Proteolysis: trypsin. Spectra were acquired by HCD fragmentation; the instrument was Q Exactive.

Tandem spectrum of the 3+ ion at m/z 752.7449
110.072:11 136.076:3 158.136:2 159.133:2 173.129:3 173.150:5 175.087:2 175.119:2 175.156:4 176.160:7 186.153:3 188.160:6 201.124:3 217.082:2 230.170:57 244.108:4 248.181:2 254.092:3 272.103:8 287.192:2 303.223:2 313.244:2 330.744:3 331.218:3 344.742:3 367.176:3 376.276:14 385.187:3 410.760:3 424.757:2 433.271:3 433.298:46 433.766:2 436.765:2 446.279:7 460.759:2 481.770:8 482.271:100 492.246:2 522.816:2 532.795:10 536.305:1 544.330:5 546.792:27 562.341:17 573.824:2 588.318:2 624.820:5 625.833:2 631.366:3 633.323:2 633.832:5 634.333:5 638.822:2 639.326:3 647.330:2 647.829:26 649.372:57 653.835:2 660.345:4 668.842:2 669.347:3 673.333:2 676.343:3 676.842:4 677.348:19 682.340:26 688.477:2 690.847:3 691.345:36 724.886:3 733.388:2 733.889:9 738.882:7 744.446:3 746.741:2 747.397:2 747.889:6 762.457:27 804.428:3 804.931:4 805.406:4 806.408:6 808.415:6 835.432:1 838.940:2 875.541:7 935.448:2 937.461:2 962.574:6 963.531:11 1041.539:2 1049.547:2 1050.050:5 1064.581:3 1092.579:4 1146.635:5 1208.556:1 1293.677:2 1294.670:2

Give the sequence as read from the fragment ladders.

For precursor m/z 752.7449 and charge 3+: neutral mass 2255.213 Da.

y series, read from the C-terminus, starting from water plus a proton (19.018):
y1 376.276: +357.258 = K(+229.16)
y2 433.298: +57.022 = G
y3 562.341: +129.043 = E
y4 649.372: +87.031 = S
y5 762.457: +113.085 = L/I
y6 875.541: +113.084 = L/I
y7 962.574: +87.033 = S
What is left from the last y ion to MH+: 1293.65 = a gap that this step does not resolve

b series | from N-terminus | start H+ (1.007):
b1 331.218: +330.211 = T with the terminal +229.16
b2 688.477: +357.259 = K(+229.16)
b4 963.531: +275.054 = possibly C(+57.02) + D (order not shown)
b5 1092.579: +129.048 = E

b 1092.579 plus y 962.574 differs from the neutral mass plus two protons by 202.07 = possibly A + M, or D + S (order not shown)

That gives [TMT6plex]-TK[TMT6plex][275.054 Da]E[202.07 Da]SLLSEGK[TMT6plex]; these steps do not settle the rest. I and L are not distinguished.

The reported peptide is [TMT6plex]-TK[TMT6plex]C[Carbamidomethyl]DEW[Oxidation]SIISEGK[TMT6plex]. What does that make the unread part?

Gap 275.054 -> C[Carbamidomethyl]D (275.058)
Gap 202.07 -> W[Oxidation] (202.074)
Peptide mass: 2255.208 Da (calculated).

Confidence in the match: 90%
What each peak is: 173.129 = internal-SI-CO, 201.124 = internal-SI, 217.082 = internal-SE, 230.170 = tag ion, 303.223 = a1, 331.218 = b1, 344.742 = b2++, 376.276 = y1, 424.757 = b3++, 433.298 = y2, 482.271 = b4++, 544.330 = y3-H2O, 546.792 = b5++, 562.341 = y3, 573.824 = y8-H2O++, 631.366 = y4-H2O, 633.323 = internal-K[TMT6plex]C[Carbamidomethyl]D, 638.822 = b6-H2O++, 639.326 = b6-H2O++ isotope, 647.829 = b6++, 649.372 = y4, 682.340 = b7-H2O++, 688.477 = b2, 691.345 = b7++, 738.882 = b8-H2O++, 744.446 = y5-H2O, 746.741 = prec-H2O+++, 747.889 = b8++, 762.457 = y5, 804.428 = b9++, 804.931 = b9++ isotope, 838.940 = b10-H2O++, 875.541 = y6, 962.574 = y7, 963.531 = b4, 1064.581 = a5, 1092.579 = b5, 1146.635 = y8-H2O